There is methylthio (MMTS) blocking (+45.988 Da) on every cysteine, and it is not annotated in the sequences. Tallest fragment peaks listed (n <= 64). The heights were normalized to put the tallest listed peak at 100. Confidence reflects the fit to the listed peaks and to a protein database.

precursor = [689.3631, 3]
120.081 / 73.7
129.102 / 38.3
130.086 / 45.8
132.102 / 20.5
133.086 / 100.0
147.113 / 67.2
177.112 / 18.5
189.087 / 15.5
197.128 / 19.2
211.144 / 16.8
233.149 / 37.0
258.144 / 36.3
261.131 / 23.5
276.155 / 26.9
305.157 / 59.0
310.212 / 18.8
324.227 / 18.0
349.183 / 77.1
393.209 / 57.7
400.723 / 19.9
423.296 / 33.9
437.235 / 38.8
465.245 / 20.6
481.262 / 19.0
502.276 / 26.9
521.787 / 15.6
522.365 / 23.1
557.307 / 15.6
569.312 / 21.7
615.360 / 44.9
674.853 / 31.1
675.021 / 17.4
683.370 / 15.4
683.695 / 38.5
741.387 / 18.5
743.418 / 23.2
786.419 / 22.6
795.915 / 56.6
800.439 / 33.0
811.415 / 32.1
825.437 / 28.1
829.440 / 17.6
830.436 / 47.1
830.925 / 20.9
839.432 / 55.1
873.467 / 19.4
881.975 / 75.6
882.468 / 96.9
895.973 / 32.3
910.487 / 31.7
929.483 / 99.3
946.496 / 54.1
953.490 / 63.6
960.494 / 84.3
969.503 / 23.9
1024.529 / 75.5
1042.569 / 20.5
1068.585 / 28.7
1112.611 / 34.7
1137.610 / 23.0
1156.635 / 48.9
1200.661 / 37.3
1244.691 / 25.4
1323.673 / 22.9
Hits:
#1 RFPTLQGELAAAAIESLEK + a sodium ion in place of a proton (+21.982 Da) (site open) - 90%
Labelled peaks: 929.483 b8, 960.494 b18^2+, 1024.529 y10, 120.081 imm. F, 147.113 y1, 953.490 y9, 795.915 b15^2+, 839.432 b16^2+, 946.496 y18-H2O^2+, 130.086 y1-NH3, 615.360 b5, 683.695 precursor-NH3^3+, 129.102 y1-H2O, 258.144 y2-H2O, 800.439 b7, 895.973 b17^2+, 811.415 y7, 502.276 b4, 276.155 y2, 743.418 b6, 1137.610 y11, 1323.673 y13, 569.312 y11^2+, 830.925 b16-NH3^2+, 465.245 b8^2+, 1042.569 b9, 400.723 b7^2+, 557.307 b10^2+, 521.787 b9^2+, 683.370 precursor-H2O^3+

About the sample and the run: Organism: Marchantia polymorpha. Protease used: trypsin. Tandem mass spectra were obtained on Orbitrap Exploris 480 by means of HCD fragmentation.